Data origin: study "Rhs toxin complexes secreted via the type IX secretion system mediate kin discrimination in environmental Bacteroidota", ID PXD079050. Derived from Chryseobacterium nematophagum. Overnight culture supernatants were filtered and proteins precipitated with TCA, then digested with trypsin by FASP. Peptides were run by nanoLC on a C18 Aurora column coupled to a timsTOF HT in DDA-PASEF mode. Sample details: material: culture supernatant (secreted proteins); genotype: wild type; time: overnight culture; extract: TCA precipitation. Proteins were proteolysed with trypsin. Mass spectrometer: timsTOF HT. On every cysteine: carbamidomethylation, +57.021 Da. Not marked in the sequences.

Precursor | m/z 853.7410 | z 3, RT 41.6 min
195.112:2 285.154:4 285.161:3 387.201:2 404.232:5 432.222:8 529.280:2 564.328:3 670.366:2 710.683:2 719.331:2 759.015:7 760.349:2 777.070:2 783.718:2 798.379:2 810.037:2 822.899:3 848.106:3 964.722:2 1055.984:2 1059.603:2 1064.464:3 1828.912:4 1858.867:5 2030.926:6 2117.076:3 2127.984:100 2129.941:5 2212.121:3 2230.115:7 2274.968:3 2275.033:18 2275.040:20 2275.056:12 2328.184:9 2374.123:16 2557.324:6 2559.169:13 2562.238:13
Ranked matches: {"GQVFPGDTNPYDNGEQYIFNRK": "90%"}
Molecular formula: C114H163N31O37 | Monoisotopic mass: 2558.1826 Da | Matched intensity: 55% | Backbone bonds with an ion: 6 of 21 | Observed mass: 2558.201 Da
Fragment annotation: 285.154 = b3, 404.232 = a4, 432.222 = b4, 529.280 = b5, 564.328 = y4, 1055.984 = y18-NH3^2+, 1858.867 = y15, 2030.926 = y17, 2127.984 = y18, 2275.040 = y19, 2374.123 = y20